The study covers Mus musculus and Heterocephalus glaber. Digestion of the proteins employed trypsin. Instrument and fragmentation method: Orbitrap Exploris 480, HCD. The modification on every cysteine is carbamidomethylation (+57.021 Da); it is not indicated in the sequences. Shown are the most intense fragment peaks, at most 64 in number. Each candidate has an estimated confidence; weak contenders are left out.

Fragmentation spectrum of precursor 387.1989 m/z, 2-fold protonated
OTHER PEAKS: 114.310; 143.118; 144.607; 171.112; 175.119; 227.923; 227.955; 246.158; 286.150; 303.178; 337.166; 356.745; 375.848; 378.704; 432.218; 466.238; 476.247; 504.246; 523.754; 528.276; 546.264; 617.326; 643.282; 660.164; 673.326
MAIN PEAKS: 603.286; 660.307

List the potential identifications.
LGGDQGAR
Probability correct: 99%

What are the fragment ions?
* 143.118 = a(2)
* 171.112 = b(2)
* 175.119 = y(1)
* 246.158 = y(2)
* 286.150 = y(3)-NH3
* 303.178 = y(3)
* 546.264 = y(5)
* 603.286 = y(6)
* 643.282 = y(7)-NH3
* 660.307 = y(7)

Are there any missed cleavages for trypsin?
None present.